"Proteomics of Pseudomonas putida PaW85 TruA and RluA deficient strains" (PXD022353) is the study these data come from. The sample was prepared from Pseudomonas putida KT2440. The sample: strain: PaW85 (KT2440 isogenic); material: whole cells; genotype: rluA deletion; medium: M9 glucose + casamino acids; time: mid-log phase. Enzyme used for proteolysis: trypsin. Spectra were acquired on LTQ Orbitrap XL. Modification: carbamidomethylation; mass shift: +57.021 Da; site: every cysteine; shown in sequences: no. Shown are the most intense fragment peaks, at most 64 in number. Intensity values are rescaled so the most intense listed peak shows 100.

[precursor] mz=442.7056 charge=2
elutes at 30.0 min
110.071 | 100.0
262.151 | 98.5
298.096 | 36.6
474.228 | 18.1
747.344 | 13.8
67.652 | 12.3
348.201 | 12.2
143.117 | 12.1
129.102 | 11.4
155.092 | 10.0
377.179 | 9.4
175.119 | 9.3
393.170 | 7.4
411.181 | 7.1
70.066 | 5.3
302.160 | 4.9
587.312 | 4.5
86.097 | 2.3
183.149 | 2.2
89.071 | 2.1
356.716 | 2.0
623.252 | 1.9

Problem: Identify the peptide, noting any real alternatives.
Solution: SHWPDSR (prob. 90%)

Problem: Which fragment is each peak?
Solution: immonium H at 110.071, y2 at 262.151, y4 at 474.228, y3 at 377.179, y1 at 175.119, b3-H2O at 393.170, b3 at 411.181, immonium P at 70.066, b5 at 623.252

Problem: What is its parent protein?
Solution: Nitronate monooxygenase (PSEMO_25450, A0A1Q9R5H4), residues 2 to 8.